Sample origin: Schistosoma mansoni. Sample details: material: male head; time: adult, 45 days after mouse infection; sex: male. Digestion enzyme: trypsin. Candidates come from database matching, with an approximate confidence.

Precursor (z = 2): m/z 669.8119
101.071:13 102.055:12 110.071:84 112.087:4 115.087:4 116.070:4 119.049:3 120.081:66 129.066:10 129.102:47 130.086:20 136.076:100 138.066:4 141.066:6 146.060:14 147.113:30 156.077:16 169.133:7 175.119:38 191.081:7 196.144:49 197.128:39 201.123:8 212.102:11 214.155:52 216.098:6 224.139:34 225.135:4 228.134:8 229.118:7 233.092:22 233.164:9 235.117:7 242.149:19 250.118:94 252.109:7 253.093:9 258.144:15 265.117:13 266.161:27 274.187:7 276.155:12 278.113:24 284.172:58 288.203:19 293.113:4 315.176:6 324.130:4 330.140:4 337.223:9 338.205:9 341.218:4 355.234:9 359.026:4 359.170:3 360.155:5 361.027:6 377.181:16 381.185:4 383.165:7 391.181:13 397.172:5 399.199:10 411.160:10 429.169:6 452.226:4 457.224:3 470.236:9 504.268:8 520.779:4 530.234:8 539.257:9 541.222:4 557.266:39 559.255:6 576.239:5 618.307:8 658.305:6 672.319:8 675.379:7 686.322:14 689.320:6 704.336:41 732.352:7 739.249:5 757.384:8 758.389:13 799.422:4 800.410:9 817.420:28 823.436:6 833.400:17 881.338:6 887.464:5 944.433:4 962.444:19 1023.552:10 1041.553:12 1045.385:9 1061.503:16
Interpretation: NYVETNNLDEK
Match probability: 0.99
Calculated mass: 1337.6099 Da
Precursor error: -0.5 ppm
Explained intensity: 31%
Cleavages seen: 9 of 10
Protein's organism: Schistosoma mansoni
Measured neutral mass: 1337.609 Da
Assignments: E immonium (102.055) | y1-H2O (129.102) | y1-NH3 (130.086) | Y immonium (136.076) | y1 (147.113) | a2 (250.118) | y2-H2O (258.144) | y2 (276.155) | b2 (278.113) | internal-TNN (330.140) | b3-H2O (359.170) | b3-NH3 (360.155) | b3 (377.181) | y3 (391.181) | y4 (504.268) | y5 (618.307) | y6 (732.352) | y7 (833.400) | y8-H2O (944.433) | y8 (962.444) | y9 (1061.503)